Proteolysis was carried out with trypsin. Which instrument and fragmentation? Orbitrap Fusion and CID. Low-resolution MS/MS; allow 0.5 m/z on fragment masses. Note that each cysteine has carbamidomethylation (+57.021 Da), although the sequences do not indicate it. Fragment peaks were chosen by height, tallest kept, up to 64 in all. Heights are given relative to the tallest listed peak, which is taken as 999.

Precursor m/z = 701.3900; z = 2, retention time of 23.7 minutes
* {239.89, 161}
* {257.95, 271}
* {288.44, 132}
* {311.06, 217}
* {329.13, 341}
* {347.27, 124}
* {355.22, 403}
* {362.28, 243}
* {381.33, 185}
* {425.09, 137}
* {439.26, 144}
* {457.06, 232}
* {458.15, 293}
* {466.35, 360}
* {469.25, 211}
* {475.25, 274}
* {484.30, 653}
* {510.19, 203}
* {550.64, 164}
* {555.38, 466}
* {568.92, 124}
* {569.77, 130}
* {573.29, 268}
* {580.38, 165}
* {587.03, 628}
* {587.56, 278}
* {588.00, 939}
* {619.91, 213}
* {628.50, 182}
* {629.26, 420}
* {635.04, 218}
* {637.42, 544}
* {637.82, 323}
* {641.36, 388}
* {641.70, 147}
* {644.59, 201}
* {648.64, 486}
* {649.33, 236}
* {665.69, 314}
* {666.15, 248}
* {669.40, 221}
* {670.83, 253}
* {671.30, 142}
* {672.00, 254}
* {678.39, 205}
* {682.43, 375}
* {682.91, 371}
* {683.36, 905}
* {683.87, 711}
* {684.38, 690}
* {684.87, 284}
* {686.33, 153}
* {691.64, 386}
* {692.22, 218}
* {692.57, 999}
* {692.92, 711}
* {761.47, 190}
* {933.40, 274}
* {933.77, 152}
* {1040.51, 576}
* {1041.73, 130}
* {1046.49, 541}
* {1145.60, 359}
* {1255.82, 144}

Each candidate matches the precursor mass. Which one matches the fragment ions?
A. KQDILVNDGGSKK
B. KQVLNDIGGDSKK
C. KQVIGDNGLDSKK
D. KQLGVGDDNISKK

Pick C, KQVIGDNGLDSKK. The number of matched b and y ions is 7 for A, 10 for B, 13 for C and 8 for D.

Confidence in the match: 0.99
Annotated peaks:
precursor-H2O++: 692.57
b(10)+: 1040.51
y(12)++: 637.42
y(10)+: 1046.49
b(6)+: 641.36
y(11)+: 1145.60
y(9)+: 933.40
y(5)-NH3+ or y(11)++: 573.29
y(3)+: 362.28
b(4)+: 469.25
y(7)+: 761.47
y(7)++: 381.33
b(12)++ or y(12)-H2O++: 628.50